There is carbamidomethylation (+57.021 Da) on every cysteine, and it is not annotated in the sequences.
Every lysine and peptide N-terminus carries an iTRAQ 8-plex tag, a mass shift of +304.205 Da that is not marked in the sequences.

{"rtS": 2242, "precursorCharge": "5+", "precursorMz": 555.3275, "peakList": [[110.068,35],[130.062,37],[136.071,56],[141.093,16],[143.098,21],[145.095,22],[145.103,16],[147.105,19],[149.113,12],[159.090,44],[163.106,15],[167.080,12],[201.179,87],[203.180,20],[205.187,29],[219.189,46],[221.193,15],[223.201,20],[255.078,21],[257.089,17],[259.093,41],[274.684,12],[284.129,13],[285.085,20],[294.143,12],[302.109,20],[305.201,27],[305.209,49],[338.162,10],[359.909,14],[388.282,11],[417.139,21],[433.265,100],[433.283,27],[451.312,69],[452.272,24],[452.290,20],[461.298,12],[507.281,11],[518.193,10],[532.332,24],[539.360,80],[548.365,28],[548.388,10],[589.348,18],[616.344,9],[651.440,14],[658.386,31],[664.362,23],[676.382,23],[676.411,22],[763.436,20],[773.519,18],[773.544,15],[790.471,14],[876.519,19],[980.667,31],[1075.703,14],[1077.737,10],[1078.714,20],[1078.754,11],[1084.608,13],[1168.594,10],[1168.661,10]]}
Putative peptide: QVGSLYTDWDLLPPKK (0.90)
PTMs: only the fixed ones
Chemical formula: C108[13C]21H206N29[15N]3O34
Mass error: +0.8 ppm
Intensity explained: 33%
Backbone bonds with an ion: 8 of 15
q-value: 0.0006
Measured neutral mass: 2771.601 Da
Order not shown by the fragments: L5-D8, W9-L12, P14-K15
What each peak is: b1 (433.265), y4²⁺ (539.360), y1 (451.312), imm(Y) (136.071), intact tag (305.209), imm(W) (159.090), y3 (980.667), b2 (532.332), b4 (676.382), b3 (589.348), y4³⁺ (359.909), b8 (1168.594)

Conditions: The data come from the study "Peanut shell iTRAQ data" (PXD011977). organism=Arachis hypogaea. Sample conditions: run type: fraction series; material: shell; extract: high-pH reversed-phase peptide fraction; itraq channels: mixed treatment conditions. Digestion enzyme: trypsin. Tandem mass spectra were obtained on TripleTOF 5600.